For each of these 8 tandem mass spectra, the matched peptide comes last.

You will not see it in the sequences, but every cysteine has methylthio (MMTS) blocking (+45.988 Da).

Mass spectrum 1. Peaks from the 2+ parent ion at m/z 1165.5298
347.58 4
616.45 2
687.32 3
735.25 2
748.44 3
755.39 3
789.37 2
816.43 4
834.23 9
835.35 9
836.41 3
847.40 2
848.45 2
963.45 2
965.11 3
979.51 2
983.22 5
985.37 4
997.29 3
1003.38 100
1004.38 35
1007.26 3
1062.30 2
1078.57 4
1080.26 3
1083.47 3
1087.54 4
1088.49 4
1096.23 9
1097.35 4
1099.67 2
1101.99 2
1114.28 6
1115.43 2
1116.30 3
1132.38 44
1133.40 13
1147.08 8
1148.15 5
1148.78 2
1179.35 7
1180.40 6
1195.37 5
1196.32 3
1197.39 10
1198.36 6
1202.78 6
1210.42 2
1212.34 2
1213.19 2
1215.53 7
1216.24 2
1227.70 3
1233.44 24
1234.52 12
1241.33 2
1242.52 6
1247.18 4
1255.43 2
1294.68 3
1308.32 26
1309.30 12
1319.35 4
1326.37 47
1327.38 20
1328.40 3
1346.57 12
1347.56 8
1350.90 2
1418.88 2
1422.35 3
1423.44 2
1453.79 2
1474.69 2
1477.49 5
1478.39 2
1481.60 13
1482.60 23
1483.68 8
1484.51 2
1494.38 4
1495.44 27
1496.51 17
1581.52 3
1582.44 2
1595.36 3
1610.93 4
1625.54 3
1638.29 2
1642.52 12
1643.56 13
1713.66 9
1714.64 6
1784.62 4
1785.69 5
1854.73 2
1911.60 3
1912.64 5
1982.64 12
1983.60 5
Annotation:
835.35	y9
1003.38	y11
1132.38	y12
1233.44	y13
1346.57	y14
1495.44	y15
1642.52	y16
1713.66	y17
1784.62	y18
834.23	b9
983.22	b10
1096.23	b11
1197.39	b12
1326.37	b13
1423.44	b14
1494.38	b15
1581.52	b16
1911.60	b20
1982.64	b21
985.37	y11-H2O
1215.53	y13-H2O
1625.54	y16-NH3
1179.35	b12-H2O
1308.32	b13-H2O
836.41	y9 isotope
1004.38	y11 isotope
1097.35	b11 isotope
1133.40	y12 isotope
1180.40	b12-H2O isotope
1198.36	b12 isotope
1234.52	y13 isotope
1309.30	b13-H2O isotope
1327.38	b13 isotope
1347.56	y14 isotope
1496.51	y15 isotope
1582.44	b16 isotope
1643.56	y16 isotope
1714.64	y17 isotope
1785.69	y18 isotope
1912.64	b20 isotope
1983.60	b21 isotope
Sequence: VAGGEMAAFCLTEPASGSDAASIK picked at isotope +1
Match confidence: 99%
Monoisotopic mass: 2328.0436 Da | Intensity explained: 72% | Bonds covered: 13 of 23 | From protein: Very long-chain specific acyl-CoA dehydrogenase, mitochondrial (BEMITA_LOCUS10862, A0A9P0ADV2) | Order not shown by the fragments: V1-M6, G17-A20, S22-K24

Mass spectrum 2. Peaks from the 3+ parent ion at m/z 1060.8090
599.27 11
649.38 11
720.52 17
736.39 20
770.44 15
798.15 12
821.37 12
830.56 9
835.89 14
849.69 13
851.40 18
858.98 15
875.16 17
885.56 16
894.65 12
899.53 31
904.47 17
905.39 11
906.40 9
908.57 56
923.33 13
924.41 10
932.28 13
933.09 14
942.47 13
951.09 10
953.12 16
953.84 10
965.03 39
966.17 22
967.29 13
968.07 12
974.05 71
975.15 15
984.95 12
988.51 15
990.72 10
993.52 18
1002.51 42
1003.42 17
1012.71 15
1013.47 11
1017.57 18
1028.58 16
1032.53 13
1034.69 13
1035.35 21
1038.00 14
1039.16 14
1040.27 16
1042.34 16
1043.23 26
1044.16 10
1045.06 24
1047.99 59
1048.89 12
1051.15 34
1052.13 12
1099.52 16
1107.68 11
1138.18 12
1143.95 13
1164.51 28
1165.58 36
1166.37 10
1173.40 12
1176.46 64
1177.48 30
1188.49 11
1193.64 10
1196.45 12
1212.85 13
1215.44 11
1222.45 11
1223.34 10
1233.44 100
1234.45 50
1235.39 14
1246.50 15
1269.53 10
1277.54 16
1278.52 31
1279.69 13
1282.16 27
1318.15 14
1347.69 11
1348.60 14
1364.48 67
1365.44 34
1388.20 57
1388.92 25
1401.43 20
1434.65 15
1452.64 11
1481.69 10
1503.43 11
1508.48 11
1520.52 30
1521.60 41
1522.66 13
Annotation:
736.39	y6
851.40	y7
1176.46	y10
1233.44	y11
1364.48	y12
1520.52	y14
984.95	y18++
1282.16	y23++
1388.20	y25++
858.98	b15++
908.57	b16++
974.05	b17++
1002.51	b18++
1051.15	b19++
1222.45	b22++
1215.44	y11-H2O
1177.48	y10 isotope
1234.45	y11 isotope
1365.44	y12 isotope
Sequence: EFKPDGDWVHMDMAGVMGPLDDSPYLEK picked at isotope +1
Match confidence: 99%
Monoisotopic mass: 3178.4086 Da | Intensity explained: 37% | Bonds covered: 11 of 27 | From protein: Cytosol aminopeptidase (BEMITA_LOCUS13471, A0A9P0AMW6) | Order not shown by the fragments: E1-K3, P4-D5, G6-H10, M11-A14, L20-D21, S23-K28

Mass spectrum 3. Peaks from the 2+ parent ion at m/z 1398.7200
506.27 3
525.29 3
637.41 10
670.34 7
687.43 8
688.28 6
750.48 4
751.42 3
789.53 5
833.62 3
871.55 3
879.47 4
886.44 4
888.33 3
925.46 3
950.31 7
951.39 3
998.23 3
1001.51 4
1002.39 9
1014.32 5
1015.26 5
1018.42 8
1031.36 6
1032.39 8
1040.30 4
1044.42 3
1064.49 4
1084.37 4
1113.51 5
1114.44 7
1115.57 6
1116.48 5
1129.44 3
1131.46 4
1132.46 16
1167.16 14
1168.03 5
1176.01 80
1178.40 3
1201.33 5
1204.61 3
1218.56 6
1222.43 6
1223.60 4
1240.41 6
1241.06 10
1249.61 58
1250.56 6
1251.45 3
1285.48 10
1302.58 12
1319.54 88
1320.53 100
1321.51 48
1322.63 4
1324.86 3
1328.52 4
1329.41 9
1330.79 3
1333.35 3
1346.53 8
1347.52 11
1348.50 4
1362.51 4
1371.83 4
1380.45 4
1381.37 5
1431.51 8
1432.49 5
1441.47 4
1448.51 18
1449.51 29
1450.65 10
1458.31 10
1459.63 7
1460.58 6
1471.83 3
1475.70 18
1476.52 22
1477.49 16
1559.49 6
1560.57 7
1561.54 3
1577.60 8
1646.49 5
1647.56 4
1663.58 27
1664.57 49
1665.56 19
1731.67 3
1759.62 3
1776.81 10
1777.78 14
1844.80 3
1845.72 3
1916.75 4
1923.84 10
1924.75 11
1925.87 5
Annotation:
950.31	y8
1064.49	y9
1222.43	y11
1319.54	y12
1448.51	y13
1577.60	y14
1664.57	y15
1777.78	y16
1924.75	y17
1176.01	y21++
1249.61	y22++
1285.48	y23++
1018.42	b9
1131.46	b10
1218.56	b11
1347.52	b12
1476.52	b13
1731.67	b16
1845.72	b17
1916.75	b18
1302.58	y12-NH3
1431.51	y13-NH3
1559.49	y14-H2O
1560.57	y14-NH3
1759.62	y16-H2O
1167.16	y21-H2O++
1113.51	b10-H2O
1114.44	b10-NH3
1329.41	b12-H2O
1459.63	b13-NH3
951.39	y8 isotope
1115.57	b10-NH3 isotope
1223.60	y11 isotope
1348.50	b12 isotope
1432.49	y13-NH3 isotope
1460.58	b13-NH3 isotope
1477.49	b13 isotope
1561.54	y14-NH3 isotope
1665.56	y15 isotope
1925.87	y17 isotope
Sequence: ILAFPSNQFLSQ(deam)EPGTNAEILEFTK picked at isotope +1
Match confidence: 85%
Next best: ILAFPSNQFLSQEPGTN(deam)AEILEFTK picked at isotope +1 - 5%
Monoisotopic mass: 2794.4065 Da | Intensity explained: 53% | Bonds covered: 13 of 24 | From protein: Glutathione peroxidase (PHGPX2, A0A0U1XNR8) | Order not shown by the fragments: P5-Q8, G15-T16, E19-K25

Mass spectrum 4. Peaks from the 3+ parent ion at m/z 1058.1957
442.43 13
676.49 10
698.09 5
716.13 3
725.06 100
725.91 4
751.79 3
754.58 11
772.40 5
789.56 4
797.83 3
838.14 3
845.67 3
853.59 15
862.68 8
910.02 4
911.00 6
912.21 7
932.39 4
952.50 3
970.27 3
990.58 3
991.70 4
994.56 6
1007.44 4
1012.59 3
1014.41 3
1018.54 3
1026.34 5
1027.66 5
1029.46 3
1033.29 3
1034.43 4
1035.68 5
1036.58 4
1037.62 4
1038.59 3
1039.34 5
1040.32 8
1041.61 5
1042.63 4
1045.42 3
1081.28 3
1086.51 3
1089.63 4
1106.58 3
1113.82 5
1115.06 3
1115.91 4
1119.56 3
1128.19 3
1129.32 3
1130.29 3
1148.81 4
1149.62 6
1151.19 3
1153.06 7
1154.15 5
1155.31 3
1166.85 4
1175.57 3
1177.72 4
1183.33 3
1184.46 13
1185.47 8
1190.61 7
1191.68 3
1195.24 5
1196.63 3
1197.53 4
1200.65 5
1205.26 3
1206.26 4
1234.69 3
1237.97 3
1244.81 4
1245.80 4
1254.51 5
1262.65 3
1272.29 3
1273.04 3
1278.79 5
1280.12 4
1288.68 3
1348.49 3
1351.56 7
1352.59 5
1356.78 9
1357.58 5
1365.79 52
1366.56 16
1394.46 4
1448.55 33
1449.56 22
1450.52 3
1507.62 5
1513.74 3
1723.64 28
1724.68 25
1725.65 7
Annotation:
442.43	y4
1254.51	y10
1351.56	y11
676.49	y11++
1448.55	y12
725.06	y12++
994.56	y17++
1200.65	y20++
772.40	b6
1184.46	b9
1394.46	b11
1507.62	b12
754.58	b12++
797.83	b13++
1723.64	b14
862.68	b14++
1365.79	b22++
853.59	b14-H2O++
1356.78	b22-H2O++
1185.47	b9 isotope
1352.59	y11 isotope
1449.56	y12 isotope
1724.68	b14 isotope
Sequence: NMLAWRPWEPLLSEPPPNQWTWPPTK picked at isotope +1
Match confidence: 85%
Monoisotopic mass: 3170.5800 Da | Intensity explained: 56% | Bonds covered: 9 of 25 | From protein: NADH dehydrogenase [ubiquinone] 1 alpha subcomplex subunit 5 (BEMITA_LOCUS3061, A0A9P0EXS6) | Order not shown by the fragments: N1-R6, P7-E9, P10-L11, P17-W22, P23-K26

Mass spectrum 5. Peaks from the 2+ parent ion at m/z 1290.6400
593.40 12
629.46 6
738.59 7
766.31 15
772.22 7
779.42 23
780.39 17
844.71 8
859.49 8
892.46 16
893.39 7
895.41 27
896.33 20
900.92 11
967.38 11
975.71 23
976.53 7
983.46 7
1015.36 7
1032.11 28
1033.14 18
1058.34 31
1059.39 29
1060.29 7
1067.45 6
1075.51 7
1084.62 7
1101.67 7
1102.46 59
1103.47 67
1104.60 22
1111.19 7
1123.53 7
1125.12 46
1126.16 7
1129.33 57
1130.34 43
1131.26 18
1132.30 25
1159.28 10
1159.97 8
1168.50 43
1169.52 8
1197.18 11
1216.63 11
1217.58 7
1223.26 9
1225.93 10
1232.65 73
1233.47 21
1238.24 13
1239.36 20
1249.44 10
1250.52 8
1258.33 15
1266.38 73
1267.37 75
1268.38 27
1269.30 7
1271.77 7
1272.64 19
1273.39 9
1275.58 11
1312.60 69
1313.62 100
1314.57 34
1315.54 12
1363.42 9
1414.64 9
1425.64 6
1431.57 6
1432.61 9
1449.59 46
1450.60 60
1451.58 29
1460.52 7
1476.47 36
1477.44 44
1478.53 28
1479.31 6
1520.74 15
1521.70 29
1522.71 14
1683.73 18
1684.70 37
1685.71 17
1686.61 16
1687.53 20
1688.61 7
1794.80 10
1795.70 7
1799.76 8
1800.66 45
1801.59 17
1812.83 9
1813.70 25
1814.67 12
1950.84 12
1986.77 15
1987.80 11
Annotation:
892.46	y7
1102.46	y9
1312.60	y11
1449.59	y12
1520.74	y13
1683.73	y14
1812.83	y15
1032.11	y17++
766.31	b7
1058.34	b9
1129.33	b10
1266.38	b11
1363.42	b12
1476.47	b13
1799.76	b16
1216.63	b21++
1431.57	y12-H2O
1432.61	y12-NH3
1794.80	y15-H2O
1111.19	b10-H2O
893.39	y7 isotope
1130.34	b10 isotope
Sequence: DAEAELHEYAHPIPIIWFDSPK picked at isotope +2
Match confidence: 99%
Monoisotopic mass: 2577.2540 Da | Intensity explained: 28% | Bonds covered: 11 of 21 | Order not shown by the fragments: D1-E5, L6-H7, P14-I15, W17-P21

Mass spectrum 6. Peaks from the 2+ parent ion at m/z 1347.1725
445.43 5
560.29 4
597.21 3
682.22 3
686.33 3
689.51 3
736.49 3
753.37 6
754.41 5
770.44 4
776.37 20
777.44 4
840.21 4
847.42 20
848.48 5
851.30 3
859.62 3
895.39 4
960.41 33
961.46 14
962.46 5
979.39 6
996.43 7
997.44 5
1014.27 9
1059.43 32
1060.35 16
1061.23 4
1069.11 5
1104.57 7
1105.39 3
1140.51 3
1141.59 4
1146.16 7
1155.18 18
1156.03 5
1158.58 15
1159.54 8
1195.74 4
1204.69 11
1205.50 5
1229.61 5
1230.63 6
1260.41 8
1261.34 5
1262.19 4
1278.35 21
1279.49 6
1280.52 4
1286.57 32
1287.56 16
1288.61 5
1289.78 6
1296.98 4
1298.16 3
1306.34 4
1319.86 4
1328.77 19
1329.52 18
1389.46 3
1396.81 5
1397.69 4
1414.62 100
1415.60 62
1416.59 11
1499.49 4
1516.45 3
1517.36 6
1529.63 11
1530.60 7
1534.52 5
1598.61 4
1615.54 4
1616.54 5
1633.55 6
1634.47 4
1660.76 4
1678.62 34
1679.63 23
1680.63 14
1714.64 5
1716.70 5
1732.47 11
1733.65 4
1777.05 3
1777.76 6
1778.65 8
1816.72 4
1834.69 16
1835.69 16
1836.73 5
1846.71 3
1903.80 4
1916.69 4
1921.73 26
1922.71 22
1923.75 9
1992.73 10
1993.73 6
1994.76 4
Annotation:
560.29	y5
776.37	y7
847.42	y8
960.41	y9
1059.43	y10
1158.58	y11
1229.61	y12
1286.57	y13
1414.62	y15
1529.63	y16
1678.62	y17
1777.76	y18
1834.69	y19
1921.73	y20
1992.73	y21
1155.18	y25++
1204.69	y26++
1014.27	b12
1278.35	b14
1534.52	b18
1633.55	b19
1916.69	b22
1140.51	y11-H2O
1816.72	y19-H2O
1903.80	y20-H2O
682.22	b8-H2O
753.37	b9-H2O
840.21	b10-H2O
996.43	b12-H2O
1260.41	b14-H2O
1389.46	b16-NH3
1516.45	b18-H2O
1615.54	b19-H2O
1616.54	b19-NH3
1714.64	b20-H2O
777.44	y7 isotope
848.48	y8 isotope
1060.35	y10 isotope
1159.54	y11 isotope
1279.49	b14 isotope
1287.56	y13 isotope
1415.60	y15 isotope
1530.60	y16 isotope
1634.47	b19 isotope
1679.63	y17 isotope
1778.65	y18 isotope
1835.69	y19 isotope
1922.71	y20 isotope
1993.73	y21 isotope
Sequence: NGLVTAGSASGVCDGAGAVVLASEDAVKK picked at isotope +1
Match confidence: 98%
Monoisotopic mass: 2691.3208 Da | Intensity explained: 71% | Bonds covered: 17 of 28 | From protein: 3-ketoacyl-CoA thiolase, mitochondrial (BEMITA_LOCUS1918, A0A9P0A1J3) | Order not shown by the fragments: N1-L3, T5-S8, G15-A16, S23-E24, D25-K29

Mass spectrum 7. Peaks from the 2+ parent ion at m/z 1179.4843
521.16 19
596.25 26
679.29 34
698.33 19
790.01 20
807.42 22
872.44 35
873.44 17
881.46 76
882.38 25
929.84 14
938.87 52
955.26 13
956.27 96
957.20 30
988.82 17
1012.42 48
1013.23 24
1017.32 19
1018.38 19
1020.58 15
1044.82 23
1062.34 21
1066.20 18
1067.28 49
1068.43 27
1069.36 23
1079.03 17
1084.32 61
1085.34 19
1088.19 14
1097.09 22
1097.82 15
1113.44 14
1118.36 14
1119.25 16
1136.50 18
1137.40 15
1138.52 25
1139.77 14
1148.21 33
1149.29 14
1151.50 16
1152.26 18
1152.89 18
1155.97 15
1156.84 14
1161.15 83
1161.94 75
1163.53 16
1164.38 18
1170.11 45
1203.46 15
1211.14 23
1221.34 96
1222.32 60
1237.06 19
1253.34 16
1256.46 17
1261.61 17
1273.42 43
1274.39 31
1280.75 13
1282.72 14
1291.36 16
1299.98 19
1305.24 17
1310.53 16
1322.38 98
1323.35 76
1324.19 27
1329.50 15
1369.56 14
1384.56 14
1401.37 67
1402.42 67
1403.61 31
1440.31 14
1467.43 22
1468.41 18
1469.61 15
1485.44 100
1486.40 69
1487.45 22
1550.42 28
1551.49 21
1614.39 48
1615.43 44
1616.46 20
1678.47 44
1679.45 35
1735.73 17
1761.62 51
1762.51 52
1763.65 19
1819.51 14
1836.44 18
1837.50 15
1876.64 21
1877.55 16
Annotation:
521.16	y5
679.29	y7
956.27	y9
1084.32	y10
1221.34	y11
1322.38	y12
1485.44	y13
1614.39	y14
1761.62	y15
881.46	y15++
1876.64	y16
938.87	y16++
1012.42	y17++
596.25	b5
1273.42	b10
1401.37	b11
1550.42	b12
1678.47	b13
1836.44	b15
1467.43	y13-H2O
1017.32	b8-H2O
1118.36	b9-H2O
1819.51	b15-NH3
1170.11	precursor-H2O++
957.20	y9 isotope
1085.34	y10 isotope
1222.32	y11 isotope
1274.39	b10 isotope
1323.35	y12 isotope
1402.42	b11 isotope
1486.40	y13 isotope
1551.49	b12 isotope
1615.43	y14 isotope
1679.45	b13 isotope
1762.51	y15 isotope
1837.50	b15 isotope
1877.55	y16 isotope
Sequence: YGLFDFEYTHQCQGTSEASK picked at isotope +1
Match confidence: 90%
Monoisotopic mass: 2355.9776 Da | Intensity explained: 56% | Bonds covered: 12 of 19 | From protein: ADF-H domain-containing protein (BEMITA_LOCUS1067, A0A9P0G1H1) | Order not shown by the fragments: Y1-L3, G14-T15, S16-K20

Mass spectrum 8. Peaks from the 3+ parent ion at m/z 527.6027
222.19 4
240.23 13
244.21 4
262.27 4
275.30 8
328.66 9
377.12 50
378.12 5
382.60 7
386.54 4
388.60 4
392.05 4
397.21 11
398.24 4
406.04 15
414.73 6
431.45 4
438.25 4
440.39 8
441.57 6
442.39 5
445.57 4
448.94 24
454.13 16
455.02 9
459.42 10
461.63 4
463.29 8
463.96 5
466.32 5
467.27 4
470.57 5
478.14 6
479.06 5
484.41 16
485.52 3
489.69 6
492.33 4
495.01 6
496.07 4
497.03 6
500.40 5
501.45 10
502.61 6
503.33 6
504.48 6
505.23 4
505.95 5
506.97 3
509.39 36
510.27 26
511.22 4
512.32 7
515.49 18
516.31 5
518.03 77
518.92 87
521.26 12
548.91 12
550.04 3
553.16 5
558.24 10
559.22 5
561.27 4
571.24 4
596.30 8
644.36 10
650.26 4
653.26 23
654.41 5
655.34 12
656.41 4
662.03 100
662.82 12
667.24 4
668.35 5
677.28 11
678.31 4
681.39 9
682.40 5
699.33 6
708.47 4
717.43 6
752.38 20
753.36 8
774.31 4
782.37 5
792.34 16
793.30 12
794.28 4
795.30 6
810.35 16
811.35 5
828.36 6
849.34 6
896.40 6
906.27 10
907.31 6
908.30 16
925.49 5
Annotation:
275.30	y3
558.24	y6
655.34	y7
328.66	y7++
752.38	y8
377.12	y8++
548.91	y11++
662.03	y13++
571.24	b5
699.33	b6
828.36	b7
925.49	b8
463.29	b8++
240.23	b2-H2O
681.39	b6-H2O
810.35	b7-H2O
644.36	b12-H2O++
484.41	b4 or y14+++
656.41	y7 isotope
753.36	y8 isotope
811.35	b7-H2O isotope
Sequence: EKPESKEPPPADGAK picked at isotope +1
Match confidence: 99%
Monoisotopic mass: 1578.7890 Da | Intensity explained: 31% | Bonds covered: 8 of 14 | From protein: Hypoxia up-regulated protein 1 (BEMITA_LOCUS5271, A0A9P0A9G0) | Order not shown by the fragments: E1-K2, P3-E4, P10-D12, G13-K15

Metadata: The origin of the sample is Bemisia tabaci. Experimental condition: material: whole adult insects; medium: cotton seedlings. The protease here was trypsin. Mass spectrometer: LTQ Orbitrap Velos. Fragments were measured at unit resolution, so match them within 0.5 m/z.